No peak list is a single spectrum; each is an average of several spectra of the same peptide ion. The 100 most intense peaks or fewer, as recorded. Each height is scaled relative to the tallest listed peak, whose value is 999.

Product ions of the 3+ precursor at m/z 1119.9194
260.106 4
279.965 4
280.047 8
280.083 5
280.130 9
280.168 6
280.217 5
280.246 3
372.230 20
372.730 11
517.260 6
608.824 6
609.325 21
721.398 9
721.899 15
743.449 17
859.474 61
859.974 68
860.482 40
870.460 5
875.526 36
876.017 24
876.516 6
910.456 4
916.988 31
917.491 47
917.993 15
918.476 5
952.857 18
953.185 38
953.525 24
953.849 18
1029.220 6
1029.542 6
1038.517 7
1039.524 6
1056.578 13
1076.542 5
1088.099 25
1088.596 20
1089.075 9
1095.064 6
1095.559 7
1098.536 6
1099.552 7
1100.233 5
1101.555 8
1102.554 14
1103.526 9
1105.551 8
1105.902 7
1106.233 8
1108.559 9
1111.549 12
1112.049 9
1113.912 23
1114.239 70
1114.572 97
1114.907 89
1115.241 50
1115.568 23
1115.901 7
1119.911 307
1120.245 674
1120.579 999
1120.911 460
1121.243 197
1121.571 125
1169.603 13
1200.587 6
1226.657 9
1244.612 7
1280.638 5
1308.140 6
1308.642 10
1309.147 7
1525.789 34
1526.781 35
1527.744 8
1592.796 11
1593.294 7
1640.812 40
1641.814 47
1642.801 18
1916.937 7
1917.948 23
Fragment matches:
| m/z | ion |
|---|---|
| 372.230 | y6++ |
| 372.730 | y6++ isotope |
| 608.824 | y10++ |
| 721.398 | y12++ |
| 721.899 | y12++ isotope |
| 743.449 | y6 |
| 859.474 | y14++ |
| 859.974 | y14++ isotope |
| 860.482 | y14++ 2nd isotope |
| 870.460 | b8 |
| 910.456 | b9-NH3 |
| 916.988 | y15++ |
| 917.491 | y15++ isotope |
| 917.993 | y15++ 2nd isotope |
| 1029.542 | y18-H2O++ |
| 1038.517 | y18++ |
| 1095.064 | y19++ |
| 1095.559 | y19++ isotope |
| 1101.555 | y9-H2O |
| 1102.554 | y9-NH3 |
| 1111.549 | b21-NH3++ |
| 1112.049 | b21-NH3++ isotope |
| 1113.912 | p-H2O+++ |
| 1114.239 | p-NH3+++ |
| 1114.572 | p-NH3+++ isotope |
| 1114.907 | p-NH3+++ 2nd isotope |
| 1115.241 | p-NH3+++ 3rd isotope |
| 1119.911 | p+++ |
| 1120.245 | p+++ isotope |
| 1120.579 | p+++ 2nd isotope |
| 1120.911 | p+++ 3rd isotope |
| 1169.603 | b11 |
| 1244.612 | y22++ |
| 1308.140 | b24++ |
| 1308.642 | b24++ isotope |
| 1309.147 | b24++ 2nd isotope |
| 1525.789 | b15 |
| 1526.781 | b15 isotope |
| 1640.812 | b16 |
| 1641.814 | y29-H2O++ |
| 1916.937 | b18 |
Candidates, best first: {"GSELDRVLGLELGADDYLPKPFNDRELVAR": "strong"}
Theoretical neutral mass: 3356.7365 Da
Matched intensity: 80%
Bond coverage: 8 of 29
Order taken from the database: G1-L8, G9-E11, G13-D15, Y17-L18, P19-K20, P21-D24, R25-R30

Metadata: The biological material was derived from Escherichia coli. Fragmented using HCD.